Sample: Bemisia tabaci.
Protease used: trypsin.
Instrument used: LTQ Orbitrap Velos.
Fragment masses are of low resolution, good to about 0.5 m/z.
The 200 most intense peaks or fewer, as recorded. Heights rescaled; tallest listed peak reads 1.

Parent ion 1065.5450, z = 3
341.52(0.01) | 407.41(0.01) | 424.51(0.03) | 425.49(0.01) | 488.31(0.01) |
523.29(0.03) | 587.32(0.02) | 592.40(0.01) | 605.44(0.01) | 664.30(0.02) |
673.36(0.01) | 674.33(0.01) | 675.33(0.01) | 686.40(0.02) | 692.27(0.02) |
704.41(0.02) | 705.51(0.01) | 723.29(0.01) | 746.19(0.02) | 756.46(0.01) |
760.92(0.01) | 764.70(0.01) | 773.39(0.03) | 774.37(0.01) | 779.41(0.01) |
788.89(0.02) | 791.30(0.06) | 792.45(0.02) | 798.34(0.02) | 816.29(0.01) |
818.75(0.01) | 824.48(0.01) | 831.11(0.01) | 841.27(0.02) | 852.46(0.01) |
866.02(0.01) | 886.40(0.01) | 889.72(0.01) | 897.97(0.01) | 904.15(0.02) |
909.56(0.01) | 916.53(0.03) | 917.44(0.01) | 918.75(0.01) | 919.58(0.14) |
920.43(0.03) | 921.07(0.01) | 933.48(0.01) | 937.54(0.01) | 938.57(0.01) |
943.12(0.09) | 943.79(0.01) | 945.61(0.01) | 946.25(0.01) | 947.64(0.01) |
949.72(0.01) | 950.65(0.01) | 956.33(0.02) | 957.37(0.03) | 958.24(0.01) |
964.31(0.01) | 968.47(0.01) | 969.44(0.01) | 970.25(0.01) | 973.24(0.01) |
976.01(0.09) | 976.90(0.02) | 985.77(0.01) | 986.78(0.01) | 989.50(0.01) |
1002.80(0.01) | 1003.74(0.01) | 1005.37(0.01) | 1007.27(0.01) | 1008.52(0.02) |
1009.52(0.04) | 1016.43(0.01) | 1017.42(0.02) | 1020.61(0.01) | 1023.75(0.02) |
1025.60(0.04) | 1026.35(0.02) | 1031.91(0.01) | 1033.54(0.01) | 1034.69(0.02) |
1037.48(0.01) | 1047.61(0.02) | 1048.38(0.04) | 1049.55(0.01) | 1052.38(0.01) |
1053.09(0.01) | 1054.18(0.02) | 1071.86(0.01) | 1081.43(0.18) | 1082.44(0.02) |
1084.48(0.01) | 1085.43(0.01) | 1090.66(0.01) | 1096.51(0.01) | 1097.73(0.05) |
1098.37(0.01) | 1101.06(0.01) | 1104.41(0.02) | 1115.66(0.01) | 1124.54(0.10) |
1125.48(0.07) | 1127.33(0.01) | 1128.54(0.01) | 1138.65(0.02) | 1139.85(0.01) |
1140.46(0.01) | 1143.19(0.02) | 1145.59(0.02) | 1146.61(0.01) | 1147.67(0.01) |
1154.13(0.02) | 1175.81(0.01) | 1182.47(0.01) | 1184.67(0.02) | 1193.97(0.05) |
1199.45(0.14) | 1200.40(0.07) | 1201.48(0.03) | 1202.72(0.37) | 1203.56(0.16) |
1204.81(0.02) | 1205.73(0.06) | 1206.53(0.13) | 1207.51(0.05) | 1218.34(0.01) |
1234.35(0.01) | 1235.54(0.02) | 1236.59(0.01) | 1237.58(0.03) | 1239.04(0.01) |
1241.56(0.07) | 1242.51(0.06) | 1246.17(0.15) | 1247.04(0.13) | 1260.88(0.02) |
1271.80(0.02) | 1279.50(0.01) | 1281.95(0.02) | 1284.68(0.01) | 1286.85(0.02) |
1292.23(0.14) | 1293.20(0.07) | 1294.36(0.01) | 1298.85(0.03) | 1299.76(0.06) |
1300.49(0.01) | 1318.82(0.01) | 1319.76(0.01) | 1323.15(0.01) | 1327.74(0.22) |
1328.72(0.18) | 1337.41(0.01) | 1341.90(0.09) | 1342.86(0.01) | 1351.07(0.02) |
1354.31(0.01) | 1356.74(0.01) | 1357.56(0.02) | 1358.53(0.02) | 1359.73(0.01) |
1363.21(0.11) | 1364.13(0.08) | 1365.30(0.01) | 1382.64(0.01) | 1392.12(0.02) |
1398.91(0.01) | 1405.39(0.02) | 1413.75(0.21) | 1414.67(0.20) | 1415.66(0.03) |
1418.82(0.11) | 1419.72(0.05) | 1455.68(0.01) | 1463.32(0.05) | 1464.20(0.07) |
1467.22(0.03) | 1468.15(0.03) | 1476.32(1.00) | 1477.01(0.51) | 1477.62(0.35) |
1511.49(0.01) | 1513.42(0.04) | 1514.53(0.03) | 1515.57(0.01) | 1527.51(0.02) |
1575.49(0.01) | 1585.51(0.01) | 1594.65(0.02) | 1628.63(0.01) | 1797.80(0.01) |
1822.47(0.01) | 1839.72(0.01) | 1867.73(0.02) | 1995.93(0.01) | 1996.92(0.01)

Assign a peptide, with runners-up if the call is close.
GIVVTAYSPLGSPDRPWAKPGEPTIMDDPK
Posterior probability: 98%

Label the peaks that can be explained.
704.41: b7; 705.51: b7 13C; 773.39: b8-18; 774.37: b8-18 13C; 791.30: b8; 792.45: b8 13C; 841.27: y15(2+); 916.53: y8; 917.44: y8 13C; 919.58: y16(2+); 943.12: y26(3+); 976.01: y27(3+); 1025.60: y18(2+); 1097.73: y20(2+); 1199.45: y11; 1200.40: y11 13C; 1202.72: y22(2+); 1246.17: y23(2+); 1286.85: b25-18(2+); 1327.74: y12 or y24(2+); 1357.56: b14; 1358.53: b14 13C; 1363.21: y25(2+); 1413.75: y26(2+); 1418.82: b27(2+); 1463.32: y27(2+); 1467.22: b28-18(2+); 1476.32: b28(2+)

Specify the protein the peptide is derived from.
NADP-dependent oxidoreductase domain-containing protein (BEMITA_LOCUS12668, A0A9P0F6R5), residues 204 to 233.

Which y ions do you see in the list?
y8, y11, y15, y16, y18, y20, y22, y23, y25, y26 and y27.

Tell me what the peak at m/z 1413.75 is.
For m/z 1413.75, the assignment is y26(2+): the last 26 residues (TAYSPLGSPDRPWAKPGEPTIMDDPK), charge 2+.